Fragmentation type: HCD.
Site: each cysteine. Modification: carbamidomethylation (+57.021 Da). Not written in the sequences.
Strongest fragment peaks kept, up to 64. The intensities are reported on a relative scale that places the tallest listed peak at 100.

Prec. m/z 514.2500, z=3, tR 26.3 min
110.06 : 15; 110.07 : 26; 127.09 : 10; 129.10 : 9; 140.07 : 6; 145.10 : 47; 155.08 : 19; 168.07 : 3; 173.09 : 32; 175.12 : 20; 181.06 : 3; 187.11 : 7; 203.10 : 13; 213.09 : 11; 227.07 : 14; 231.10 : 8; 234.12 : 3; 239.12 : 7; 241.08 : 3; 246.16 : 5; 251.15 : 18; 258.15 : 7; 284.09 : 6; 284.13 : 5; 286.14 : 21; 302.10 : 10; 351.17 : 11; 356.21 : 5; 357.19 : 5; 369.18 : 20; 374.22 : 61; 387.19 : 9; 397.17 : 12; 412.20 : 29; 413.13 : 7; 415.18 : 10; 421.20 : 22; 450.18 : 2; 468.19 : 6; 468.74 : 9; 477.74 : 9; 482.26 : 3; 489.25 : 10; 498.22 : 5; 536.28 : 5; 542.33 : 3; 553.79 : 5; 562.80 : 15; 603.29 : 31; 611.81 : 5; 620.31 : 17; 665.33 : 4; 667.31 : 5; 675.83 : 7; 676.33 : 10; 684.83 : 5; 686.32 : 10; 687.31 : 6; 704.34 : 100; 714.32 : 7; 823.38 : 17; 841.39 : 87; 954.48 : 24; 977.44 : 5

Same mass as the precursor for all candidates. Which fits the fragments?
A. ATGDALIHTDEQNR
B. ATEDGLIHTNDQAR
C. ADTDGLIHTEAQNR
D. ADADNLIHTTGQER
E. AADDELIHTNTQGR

Selected: B, ATEDGLIHTNDQAR. For the b and y ions, the match counts are 3 for A, 13 for B, 3 for C, 2 for D and 2 for E.

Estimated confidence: 99%
Peaks accounted for: 704.34 -> y6, 841.39 -> y7, 374.22 -> y3, 145.10 -> a2, 173.09 -> b2, 603.29 -> y5, 412.20 -> y7-H2O²⁺, 110.07 -> H immonium, 954.48 -> y8, 421.20 -> y7²⁺, 286.14 -> int. DGL, 175.12 -> y1, 155.08 -> b2-H2O, 251.15 -> int. IH, 620.31 -> y11²⁺, 823.38 -> y7-H2O, 562.80 -> y10²⁺, 203.10 -> int. TE-CO, 213.09 -> int. TE-H2O, 302.10 -> int. EDG, 686.32 -> y6-H2O, 676.33 -> y12-H2O²⁺ M+1, 415.18 -> int. EDGL, 468.74 -> y8-H2O²⁺, 477.74 -> y8²⁺, 231.10 -> int. TE, 675.83 -> y12-H2O²⁺, 239.12 -> int. HT, 284.09 -> int. EDG-H2O, 687.31 -> y6-NH3, 468.19 -> int. HTND, 357.19 -> y3-NH3, 284.13 -> b3-H2O, 246.16 -> y2, 553.79 -> y10-H2O²⁺, 356.21 -> y3-H2O, 684.83 -> y12²⁺